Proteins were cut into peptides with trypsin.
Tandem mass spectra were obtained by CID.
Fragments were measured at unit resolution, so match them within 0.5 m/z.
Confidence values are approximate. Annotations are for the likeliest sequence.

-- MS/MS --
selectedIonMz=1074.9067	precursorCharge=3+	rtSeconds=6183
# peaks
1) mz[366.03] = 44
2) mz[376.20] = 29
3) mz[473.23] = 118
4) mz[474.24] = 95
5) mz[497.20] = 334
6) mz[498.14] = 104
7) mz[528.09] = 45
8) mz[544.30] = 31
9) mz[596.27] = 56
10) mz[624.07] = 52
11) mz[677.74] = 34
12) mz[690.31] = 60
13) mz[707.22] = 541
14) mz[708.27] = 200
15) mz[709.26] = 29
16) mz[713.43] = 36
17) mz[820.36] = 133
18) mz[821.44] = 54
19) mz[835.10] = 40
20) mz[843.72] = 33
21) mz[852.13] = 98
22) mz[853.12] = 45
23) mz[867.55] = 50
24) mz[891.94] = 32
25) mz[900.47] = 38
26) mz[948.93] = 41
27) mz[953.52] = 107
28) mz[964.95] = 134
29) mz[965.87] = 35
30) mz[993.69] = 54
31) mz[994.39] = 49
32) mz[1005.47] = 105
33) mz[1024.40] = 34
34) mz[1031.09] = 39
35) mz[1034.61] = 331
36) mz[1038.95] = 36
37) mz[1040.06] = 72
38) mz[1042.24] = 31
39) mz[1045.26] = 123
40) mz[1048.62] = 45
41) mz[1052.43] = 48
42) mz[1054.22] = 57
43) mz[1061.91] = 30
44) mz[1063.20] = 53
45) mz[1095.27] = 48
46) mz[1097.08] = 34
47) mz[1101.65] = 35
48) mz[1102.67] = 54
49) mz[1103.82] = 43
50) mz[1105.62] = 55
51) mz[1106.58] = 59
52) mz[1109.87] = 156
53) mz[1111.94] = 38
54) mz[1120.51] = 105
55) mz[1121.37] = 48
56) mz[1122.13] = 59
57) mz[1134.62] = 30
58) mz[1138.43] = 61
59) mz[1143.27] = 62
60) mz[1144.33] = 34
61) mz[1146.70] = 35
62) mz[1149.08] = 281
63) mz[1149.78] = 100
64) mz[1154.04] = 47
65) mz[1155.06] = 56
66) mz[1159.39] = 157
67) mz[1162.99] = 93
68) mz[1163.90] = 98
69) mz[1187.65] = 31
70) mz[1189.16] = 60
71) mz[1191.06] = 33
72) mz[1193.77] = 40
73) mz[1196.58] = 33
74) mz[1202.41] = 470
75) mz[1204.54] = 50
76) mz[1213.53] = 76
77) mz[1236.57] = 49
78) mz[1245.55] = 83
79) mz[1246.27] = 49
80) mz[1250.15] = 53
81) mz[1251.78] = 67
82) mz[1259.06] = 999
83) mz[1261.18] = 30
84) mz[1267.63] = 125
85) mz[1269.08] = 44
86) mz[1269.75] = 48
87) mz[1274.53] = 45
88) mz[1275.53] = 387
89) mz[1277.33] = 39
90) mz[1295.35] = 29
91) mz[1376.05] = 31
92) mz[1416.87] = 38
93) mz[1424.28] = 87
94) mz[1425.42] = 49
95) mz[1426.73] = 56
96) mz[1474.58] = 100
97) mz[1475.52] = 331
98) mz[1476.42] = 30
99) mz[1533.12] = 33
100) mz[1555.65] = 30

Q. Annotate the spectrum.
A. 376.20 [y1] | 707.22 [y4] | 820.36 [y5] | 1005.47 [y7] | 1134.62 [y8] | 1122.13 [y17²⁺] | 867.55 [b6] | 900.47 [b14²⁺] | 964.95 [b15²⁺] | 1045.26 [b16²⁺] | 1109.87 [b17²⁺] | 1202.41 [b19²⁺] | 1259.06 [b20²⁺] | 1424.28 [b23²⁺] | 708.27 [y4 isotope] | 821.44 [y5 isotope]

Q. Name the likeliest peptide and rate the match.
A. (tmt)-LVRPGDINFLAC(cam)TLEC(cam)EGQLPSFK(tmt) (secure)

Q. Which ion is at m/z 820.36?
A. The peak at m/z 820.36 comes from y5, that is, the last 5 residues (LPSFK), charge 1+.

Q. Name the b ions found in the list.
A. b6, b14, b15, b16, b17, b19, b20 and b23.

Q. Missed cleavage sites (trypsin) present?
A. Missed cleavages: none.

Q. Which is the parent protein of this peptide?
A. Proenkephalin-A (Penk, P22005), residues 37 to 60.